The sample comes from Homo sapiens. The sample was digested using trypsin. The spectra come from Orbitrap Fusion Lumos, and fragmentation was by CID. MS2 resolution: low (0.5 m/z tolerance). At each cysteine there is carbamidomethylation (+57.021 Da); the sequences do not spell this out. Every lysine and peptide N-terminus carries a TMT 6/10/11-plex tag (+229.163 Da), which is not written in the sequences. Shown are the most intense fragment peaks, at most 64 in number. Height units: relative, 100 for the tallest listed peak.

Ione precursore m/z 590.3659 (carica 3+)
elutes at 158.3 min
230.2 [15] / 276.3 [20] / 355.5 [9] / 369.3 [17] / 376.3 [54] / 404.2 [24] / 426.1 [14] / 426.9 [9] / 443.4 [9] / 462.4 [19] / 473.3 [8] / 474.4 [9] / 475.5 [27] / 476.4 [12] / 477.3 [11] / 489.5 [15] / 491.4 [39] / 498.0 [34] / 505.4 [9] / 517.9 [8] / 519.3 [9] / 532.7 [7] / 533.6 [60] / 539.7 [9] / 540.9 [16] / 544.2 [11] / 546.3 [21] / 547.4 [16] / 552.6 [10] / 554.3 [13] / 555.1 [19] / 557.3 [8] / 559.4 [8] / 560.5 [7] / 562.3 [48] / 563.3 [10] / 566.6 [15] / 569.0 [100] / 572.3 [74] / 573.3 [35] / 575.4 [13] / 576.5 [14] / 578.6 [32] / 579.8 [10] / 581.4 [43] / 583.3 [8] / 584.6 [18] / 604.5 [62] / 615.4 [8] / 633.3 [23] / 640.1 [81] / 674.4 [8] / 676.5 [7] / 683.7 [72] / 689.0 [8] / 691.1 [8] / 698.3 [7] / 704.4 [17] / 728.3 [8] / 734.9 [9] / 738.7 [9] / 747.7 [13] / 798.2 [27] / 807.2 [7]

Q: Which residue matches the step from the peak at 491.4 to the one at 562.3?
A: The spacing of 70.9 matches alanine (A), whose residue mass is 71.0.

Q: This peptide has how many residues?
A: Residue count: 16.

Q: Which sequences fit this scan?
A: LLLLLGAAAAAASQTR
Match probability: 0.99
Alternatives: none in contention

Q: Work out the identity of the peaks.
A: 276.3: y2 | 404.2: y3 | 473.3: y4-H2O | 491.4: y4 | 498.0: b8++ | 533.6: b9++ | 562.3: y5 | 563.3: y5 isotope | 569.0: b10++ | 584.6: prec-H2O+++ | 604.5: b11++ | 615.4: y6-H2O | 633.3: y6 | 640.1: b12++ | 683.7: b13++ | 704.4: y7 | 747.7: b14++ | 798.2: b15++

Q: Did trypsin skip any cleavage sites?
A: No missed sites.

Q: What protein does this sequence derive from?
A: G-rich sequence factor 1 (GRSF1, Q12849), residues 49 to 64.

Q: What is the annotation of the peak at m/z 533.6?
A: The ion observed at m/z 533.6 is b9++. It represents the first 9 residues (LLLLLGAAA), charge 2+.